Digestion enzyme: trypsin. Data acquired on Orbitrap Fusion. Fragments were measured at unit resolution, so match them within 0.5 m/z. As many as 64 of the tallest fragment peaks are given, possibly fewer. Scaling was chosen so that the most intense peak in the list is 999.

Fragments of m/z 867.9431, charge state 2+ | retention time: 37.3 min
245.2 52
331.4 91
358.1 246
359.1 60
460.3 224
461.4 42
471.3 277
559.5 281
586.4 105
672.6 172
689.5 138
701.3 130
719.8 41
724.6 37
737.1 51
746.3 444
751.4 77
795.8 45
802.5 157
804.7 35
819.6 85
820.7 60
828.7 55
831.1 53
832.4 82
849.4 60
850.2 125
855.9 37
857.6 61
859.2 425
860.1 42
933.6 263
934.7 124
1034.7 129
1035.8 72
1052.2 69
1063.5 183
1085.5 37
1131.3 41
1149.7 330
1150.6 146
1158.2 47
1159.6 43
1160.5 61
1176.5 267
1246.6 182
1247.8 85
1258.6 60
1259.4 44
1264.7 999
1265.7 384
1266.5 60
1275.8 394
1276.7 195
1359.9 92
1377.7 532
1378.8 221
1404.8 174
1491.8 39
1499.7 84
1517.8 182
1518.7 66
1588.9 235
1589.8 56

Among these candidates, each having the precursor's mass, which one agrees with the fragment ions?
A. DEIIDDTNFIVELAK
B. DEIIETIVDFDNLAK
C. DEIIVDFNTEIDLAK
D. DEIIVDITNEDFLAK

Select A (DEIIDDTNFIVELAK).

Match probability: 99%
Fragment matches: 245.2 [b(2)] | 331.4 [y(3)] | 460.3 [y(4)] | 461.4 [y(4) isotope] | 471.3 [b(4)] | 559.5 [y(5)] | 586.4 [b(5)] | 672.6 [y(6)] | 689.5 [y(12)++] | 701.3 [b(6)] | 737.1 [y(13)-H2O++] | 746.3 [y(13)++] | 802.5 [b(7)] | 819.6 [y(7)] | 859.2 [p-H2O++] | 933.6 [y(8)] | 934.7 [y(8) isotope] | 1034.7 [y(9)] | 1035.8 [y(9) isotope] | 1063.5 [b(9)] | 1149.7 [y(10)] | 1150.6 [y(10) isotope] | 1159.6 [b(10)-NH3] | 1176.5 [b(10)] | 1258.6 [b(11)-NH3] | 1264.7 [y(11)] | 1265.7 [y(11) isotope] | 1275.8 [b(11)] | 1276.7 [b(11) isotope] | 1359.9 [y(12)-H2O] | 1377.7 [y(12)] | 1378.8 [y(12) isotope] | 1404.8 [b(12)] | 1499.7 [b(13)-H2O] | 1517.8 [b(13)] | 1518.7 [b(13) isotope] | 1588.9 [b(14)] | 1589.8 [b(14) isotope]